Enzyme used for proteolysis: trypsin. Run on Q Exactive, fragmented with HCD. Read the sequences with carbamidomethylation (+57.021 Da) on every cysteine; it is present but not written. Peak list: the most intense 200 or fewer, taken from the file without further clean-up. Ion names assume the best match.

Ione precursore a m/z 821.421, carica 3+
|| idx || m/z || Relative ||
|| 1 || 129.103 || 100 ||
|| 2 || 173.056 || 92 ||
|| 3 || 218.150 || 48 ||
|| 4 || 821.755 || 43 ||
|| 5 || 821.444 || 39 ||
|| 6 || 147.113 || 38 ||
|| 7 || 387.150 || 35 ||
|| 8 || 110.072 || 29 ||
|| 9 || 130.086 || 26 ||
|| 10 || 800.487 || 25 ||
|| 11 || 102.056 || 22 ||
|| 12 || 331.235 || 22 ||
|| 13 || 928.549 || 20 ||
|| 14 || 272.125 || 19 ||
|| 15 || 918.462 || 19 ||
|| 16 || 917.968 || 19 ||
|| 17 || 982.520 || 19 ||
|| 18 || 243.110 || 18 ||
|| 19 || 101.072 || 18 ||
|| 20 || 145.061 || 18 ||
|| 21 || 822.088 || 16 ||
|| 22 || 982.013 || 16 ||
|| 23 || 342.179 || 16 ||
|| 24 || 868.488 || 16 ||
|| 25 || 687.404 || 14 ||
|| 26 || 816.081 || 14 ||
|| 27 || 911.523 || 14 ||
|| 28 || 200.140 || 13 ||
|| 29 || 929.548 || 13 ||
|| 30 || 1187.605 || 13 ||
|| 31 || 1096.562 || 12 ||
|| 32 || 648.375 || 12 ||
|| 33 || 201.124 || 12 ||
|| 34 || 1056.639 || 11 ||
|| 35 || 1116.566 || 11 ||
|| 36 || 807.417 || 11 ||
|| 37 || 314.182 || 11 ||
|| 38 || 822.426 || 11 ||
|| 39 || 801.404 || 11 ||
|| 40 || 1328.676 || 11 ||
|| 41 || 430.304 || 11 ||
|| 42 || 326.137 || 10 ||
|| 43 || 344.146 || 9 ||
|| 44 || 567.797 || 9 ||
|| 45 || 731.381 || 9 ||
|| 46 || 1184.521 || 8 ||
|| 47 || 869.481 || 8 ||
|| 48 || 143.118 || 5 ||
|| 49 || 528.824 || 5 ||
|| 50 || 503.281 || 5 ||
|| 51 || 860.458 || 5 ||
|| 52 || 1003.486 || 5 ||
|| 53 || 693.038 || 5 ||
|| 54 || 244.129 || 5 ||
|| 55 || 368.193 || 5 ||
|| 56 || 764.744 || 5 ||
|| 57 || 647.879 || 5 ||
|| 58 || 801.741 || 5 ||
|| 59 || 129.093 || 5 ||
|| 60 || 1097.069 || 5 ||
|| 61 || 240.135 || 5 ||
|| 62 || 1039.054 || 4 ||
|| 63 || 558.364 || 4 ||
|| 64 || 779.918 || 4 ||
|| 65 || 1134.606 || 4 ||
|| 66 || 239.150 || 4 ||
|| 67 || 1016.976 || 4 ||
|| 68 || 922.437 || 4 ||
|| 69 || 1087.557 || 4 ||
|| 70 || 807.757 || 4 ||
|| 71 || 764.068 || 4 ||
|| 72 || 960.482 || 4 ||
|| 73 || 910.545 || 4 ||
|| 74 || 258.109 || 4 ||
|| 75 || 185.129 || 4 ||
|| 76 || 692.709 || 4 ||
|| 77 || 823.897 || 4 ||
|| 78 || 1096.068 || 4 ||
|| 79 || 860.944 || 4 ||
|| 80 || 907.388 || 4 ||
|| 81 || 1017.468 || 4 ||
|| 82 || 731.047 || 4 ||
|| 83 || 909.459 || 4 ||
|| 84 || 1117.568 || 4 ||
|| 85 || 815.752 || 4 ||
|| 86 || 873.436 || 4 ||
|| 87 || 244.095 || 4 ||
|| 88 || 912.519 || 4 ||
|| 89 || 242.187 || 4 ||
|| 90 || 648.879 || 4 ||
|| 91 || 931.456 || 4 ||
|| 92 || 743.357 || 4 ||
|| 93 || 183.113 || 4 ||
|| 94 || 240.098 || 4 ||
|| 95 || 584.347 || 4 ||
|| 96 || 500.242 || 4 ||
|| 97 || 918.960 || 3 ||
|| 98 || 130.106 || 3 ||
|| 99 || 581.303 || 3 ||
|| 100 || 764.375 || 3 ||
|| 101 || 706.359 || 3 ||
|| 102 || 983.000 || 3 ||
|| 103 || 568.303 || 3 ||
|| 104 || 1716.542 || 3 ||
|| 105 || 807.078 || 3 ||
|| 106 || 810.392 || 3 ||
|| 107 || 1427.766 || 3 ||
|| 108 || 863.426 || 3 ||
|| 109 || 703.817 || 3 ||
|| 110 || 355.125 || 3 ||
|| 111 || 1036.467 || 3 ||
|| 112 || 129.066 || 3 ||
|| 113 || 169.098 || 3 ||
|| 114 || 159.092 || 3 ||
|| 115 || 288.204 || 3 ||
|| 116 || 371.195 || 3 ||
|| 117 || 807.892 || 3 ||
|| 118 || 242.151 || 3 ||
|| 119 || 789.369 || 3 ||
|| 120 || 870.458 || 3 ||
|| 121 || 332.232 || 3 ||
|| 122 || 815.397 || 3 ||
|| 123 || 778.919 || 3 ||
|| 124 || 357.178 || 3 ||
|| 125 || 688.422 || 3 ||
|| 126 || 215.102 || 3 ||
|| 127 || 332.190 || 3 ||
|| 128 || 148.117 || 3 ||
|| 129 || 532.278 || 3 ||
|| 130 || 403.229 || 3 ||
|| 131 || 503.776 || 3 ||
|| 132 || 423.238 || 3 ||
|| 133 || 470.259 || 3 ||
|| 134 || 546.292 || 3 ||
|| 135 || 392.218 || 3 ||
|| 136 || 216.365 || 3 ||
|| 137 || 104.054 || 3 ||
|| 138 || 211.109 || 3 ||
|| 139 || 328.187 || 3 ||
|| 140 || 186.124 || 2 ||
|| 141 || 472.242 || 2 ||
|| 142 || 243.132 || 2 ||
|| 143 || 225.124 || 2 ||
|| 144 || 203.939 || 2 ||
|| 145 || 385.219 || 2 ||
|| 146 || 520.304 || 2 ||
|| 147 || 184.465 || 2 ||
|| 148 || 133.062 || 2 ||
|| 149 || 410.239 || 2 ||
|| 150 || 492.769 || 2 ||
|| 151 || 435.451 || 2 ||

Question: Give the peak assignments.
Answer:
immonium Q: 101.07
immonium E: 102.06
y1-H2O: 129.10
y1-NH3: 130.09
y1-H2O isotope: 130.11
a1: 145.06
y1: 147.11
y1 isotope: 148.12
b1: 173.06
int. IA: 185.13
y2-H2O: 200.14
y2-NH3: 201.12
int. VD: 215.10
y2: 218.15
int. EQ-H2O: 240.10
int. QL: 242.15
int. LK: 242.19
int. DQ: 244.10
a2: 244.13
int. EQ: 258.11
b2: 272.13
int. VDL: 328.19
y3: 331.24
int. EQV: 357.18
int. QLE: 371.20
int. QQK: 385.22
b3: 387.15
y4: 430.30
int. LEQV: 470.26
a4: 472.24
b4: 500.24
y9-NH3++: 520.30
y9++: 528.82
y5: 558.36
y10-NH3++: 584.35
y11-H2O++: 647.88
y11-NH3++: 648.38
y11-NH3++ isotope: 648.88
y6: 687.40
y17+++: 692.71
y17+++ isotope: 693.04
b11++: 703.82
y18+++: 731.05
y18+++ isotope: 731.38
b6: 743.36
y19+++: 764.07
y13++: 778.92
y7: 800.49
parent-NH3+++: 815.75
y14++: 860.46
y15-NH3++: 909.46
y8-H2O: 910.55
y8-NH3: 911.52
y8-NH3 isotope: 912.52
y15++: 917.97
y15++ isotope: 918.46
y15++ 2nd isotope: 918.96
y8: 928.55
y8 isotope: 929.55
y16++: 982.01
y16++ isotope: 982.52
b16++: 1016.98
b16++ isotope: 1017.47
y9: 1056.64
y18-NH3++: 1087.56
y18++: 1096.07

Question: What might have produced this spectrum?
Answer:
1) (+43.01)-EVDLKDYEDQQKQLEQVIAK - 0.90